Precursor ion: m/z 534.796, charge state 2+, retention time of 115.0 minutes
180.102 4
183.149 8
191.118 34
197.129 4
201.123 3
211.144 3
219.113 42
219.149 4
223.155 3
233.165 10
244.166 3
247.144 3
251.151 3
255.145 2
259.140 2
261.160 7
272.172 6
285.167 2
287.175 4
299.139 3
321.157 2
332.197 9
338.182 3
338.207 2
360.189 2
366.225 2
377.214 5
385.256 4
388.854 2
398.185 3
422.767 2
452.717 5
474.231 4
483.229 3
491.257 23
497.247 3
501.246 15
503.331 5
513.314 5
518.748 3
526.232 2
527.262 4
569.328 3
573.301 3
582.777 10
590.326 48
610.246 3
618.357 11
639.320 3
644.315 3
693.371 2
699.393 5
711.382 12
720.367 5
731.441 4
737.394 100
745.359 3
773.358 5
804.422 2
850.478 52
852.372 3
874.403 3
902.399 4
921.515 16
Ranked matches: {"FAIFVNTTR": "confident, 99%"}
Mods: none
Formula: C50H77N13O13
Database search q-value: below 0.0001
Protein match: NAD kinase (nadK, Q8KG83)
Organism: Chlorobaculum tepidum
Precursor neutral mass: 1067.577 Da
Residues the ladder does not order: T7-R9
Peak assignments: a2 191.12, b2 219.11, internal FV-CO 219.15, internal IF-CO 233.17, internal FV 247.14, y2-NH3 259.14, internal IF 261.16, b3 332.20, y3-NH3 360.19, y3 377.21, y4-NH3 474.23, y4 491.26, y5-NH3 573.30, y5 590.33, y6-NH3 720.37, y6 737.39, y7 850.48, y8 921.52
Another precursor seems to contribute: RPGEGFEEWQIPR (3+, m/z 534.27): y2 272.17, y3 385.26, b5 497.25, y4 513.31, b6 644.32, y5 699.39, b7 773.36, b8 902.40

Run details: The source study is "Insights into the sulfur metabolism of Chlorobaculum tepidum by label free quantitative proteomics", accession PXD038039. The sample was sourced from Chlorobaculum tepidum TLS. Experimental condition: material: whole cell lysate; time: 20 hours post incubation. The protease here was trypsin. Fragmentation = HCD.